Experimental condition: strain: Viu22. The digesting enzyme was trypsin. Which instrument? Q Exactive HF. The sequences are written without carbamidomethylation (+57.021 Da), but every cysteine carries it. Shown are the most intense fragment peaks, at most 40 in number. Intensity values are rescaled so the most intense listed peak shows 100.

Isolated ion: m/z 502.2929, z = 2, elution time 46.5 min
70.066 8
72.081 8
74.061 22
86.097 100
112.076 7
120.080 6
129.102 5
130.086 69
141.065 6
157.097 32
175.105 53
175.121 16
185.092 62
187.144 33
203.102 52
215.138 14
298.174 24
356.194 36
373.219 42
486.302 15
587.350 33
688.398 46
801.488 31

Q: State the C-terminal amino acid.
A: R = arginine.

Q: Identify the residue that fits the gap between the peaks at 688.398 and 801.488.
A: It works out to 113.090, which fits leucine or isoleucine (L/I) (residue mass 113.084).

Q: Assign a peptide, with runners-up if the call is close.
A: {"TTLTTLPTR": "99%"}

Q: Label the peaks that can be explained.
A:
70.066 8 imm. P
72.081 8 none
74.061 22 a1
86.097 100 imm. L/I
112.076 7 none
120.080 6 none
129.102 5 none
130.086 69 none
141.065 6 none
157.097 32 none
175.105 53 a2
175.121 16 y1
185.092 62 b2-H2O
187.144 33 internal TL-CO
203.102 52 b2
215.138 14 internal TL
298.174 24 b3-H2O
356.194 36 y3-NH3
373.219 42 y3
486.302 15 y4
587.350 33 y5
688.398 46 y6
801.488 31 y7

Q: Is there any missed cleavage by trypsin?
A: None.

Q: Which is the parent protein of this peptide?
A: ABC transporter ATP-binding protein/permease (NMQ05_05535, A0ACD4B985, Microbacterium maritypicum), residues 397 to 405; the same sequence is also encoded elsewhere (other genes: 2).

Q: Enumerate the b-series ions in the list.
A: b2.